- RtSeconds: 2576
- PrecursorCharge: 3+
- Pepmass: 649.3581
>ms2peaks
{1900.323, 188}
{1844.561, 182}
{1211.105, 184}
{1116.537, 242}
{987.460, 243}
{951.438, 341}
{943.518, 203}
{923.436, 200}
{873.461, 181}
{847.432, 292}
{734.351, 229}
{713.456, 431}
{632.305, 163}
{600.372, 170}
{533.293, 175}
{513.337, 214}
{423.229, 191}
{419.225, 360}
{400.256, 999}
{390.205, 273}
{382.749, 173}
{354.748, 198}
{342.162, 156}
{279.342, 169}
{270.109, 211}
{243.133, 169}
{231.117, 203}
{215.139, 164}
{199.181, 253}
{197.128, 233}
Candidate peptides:
1) LAHEPDAIGETVISIPVGK	0.90
Modifications: none
Formula: C87H144N22O28
Calculated monoisotopic mass: 1945.0520 Da
Cleavages seen: 6 of 18
Taxon: Chlorobaculum tepidum
Order not shown by the fragments: L1-A7, G9-V12, P16-K19
Explained peaks: 400.256 y4, 513.337 y5, 600.372 y6, 713.456 y7, 734.351 b7, 847.432 b8, 1116.537 b11-H2O

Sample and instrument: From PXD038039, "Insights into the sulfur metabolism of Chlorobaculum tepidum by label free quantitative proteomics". Organism of origin: Chlorobaculum tepidum TLS. Experimental condition: material: extracellular sulfur globules; time: 20 hours post incubation. The peptides result from digestion with trypsin. MS2 fragmentation method: HCD.